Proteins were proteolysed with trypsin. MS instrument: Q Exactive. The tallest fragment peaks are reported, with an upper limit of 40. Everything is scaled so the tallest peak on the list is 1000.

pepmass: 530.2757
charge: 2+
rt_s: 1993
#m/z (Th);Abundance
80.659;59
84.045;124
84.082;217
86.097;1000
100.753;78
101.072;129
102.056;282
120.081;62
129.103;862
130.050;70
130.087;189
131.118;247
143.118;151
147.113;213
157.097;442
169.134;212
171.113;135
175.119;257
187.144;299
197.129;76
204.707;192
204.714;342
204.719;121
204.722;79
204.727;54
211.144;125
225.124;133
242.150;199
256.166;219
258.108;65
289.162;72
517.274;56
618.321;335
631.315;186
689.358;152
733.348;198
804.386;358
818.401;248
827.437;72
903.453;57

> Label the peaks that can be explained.
86.097 -> imm L/I, 618.321 -> y5, 102.056 -> imm E, 175.119 -> y1, 818.401 -> y7, 242.150 -> b2, 689.358 -> y6, 225.124 -> b2-NH3, 101.072 -> imm Q, 84.045 -> imm E-H2O, 289.162 -> y2

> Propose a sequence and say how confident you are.
LQEALSENR (prob. 0.99)

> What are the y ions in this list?
y1, y2, y5, y6 and y7.